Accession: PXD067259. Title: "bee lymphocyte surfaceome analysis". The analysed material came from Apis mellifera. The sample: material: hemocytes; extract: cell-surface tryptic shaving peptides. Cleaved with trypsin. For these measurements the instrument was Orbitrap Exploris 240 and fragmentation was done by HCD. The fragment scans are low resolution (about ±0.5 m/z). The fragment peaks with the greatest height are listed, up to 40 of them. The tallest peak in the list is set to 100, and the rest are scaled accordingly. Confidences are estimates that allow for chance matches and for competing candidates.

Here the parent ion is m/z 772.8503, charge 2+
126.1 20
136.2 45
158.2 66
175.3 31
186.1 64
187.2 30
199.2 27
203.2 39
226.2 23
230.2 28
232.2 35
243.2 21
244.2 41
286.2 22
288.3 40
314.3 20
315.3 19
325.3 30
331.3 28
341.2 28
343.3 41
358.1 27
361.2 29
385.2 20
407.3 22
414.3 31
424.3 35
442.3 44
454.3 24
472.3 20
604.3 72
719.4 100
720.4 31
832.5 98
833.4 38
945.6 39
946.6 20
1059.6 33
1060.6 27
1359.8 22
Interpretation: NAGDQNLIDNEEGR
ID confidence: very high, 99%
Other contenders: none in contention
Formula: C60H97N21O27
Share of listed intensity explained: 58%
Bond coverage: 11 of 13
Measured neutral mass: 1543.686 Da
Explained peaks: {"175.3": "y1", "232.2": "y2", "361.2": "y3", "604.3": "y5", "719.4": "y6", "832.5": "y7", "945.6": "y8", "1059.6": "y9", "1359.8": "y12", "186.1": "b2", "243.2": "b3", "358.1": "b4", "472.3": "y4-H2O", "226.2": "b3-NH3", "341.2": "b4-NH3", "158.2": "a2", "720.4": "y6 isotope", "833.4": "y7 isotope", "946.6": "y8 isotope", "1060.6": "y9 isotope"}